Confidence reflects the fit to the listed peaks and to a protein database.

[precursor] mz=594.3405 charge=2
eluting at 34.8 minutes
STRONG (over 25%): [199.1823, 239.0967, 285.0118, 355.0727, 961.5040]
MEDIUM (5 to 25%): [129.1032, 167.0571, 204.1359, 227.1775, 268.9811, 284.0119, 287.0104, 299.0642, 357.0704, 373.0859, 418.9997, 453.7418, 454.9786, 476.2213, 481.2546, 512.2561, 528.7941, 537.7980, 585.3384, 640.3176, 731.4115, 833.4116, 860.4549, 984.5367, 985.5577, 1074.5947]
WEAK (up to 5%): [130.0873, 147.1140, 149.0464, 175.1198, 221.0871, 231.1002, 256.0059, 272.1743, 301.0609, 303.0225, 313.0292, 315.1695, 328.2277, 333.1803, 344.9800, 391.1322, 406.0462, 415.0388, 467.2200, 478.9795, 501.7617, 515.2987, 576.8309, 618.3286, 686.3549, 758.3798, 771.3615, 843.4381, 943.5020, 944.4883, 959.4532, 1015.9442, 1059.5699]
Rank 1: ILTELREEGK (99%)
PTMs: none
Precursor mass error: +9.0 ppm
Matched intensity: 44%
Bond coverage: 8 of 9
Protein's organism: Homo sapiens
Peak annotations: 147.1140 -> y1 | 204.1359 -> y2 | 333.1803 -> y3 | 618.3286 -> y5 | 731.4115 -> y6 | 860.4549 -> y7 | 961.5040 -> y8 | 481.2546 -> y8^2+ | 1074.5947 -> y9 | 537.7980 -> y9^2+ | 227.1775 -> b2 | 328.2277 -> b3 | 984.5367 -> b8 | 129.1032 -> y1-H2O | 130.0873 -> y1-NH3 | 315.1695 -> y3-H2O | 943.5020 -> y8-H2O | 528.7941 -> y9-H2O^2+ | 199.1823 -> a2 | 585.3384 -> precursor-H2O^2+ | 231.1002 -> int(TE)

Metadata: The biological source of the sample is Homo sapiens. Note that fragmentation was by HCD.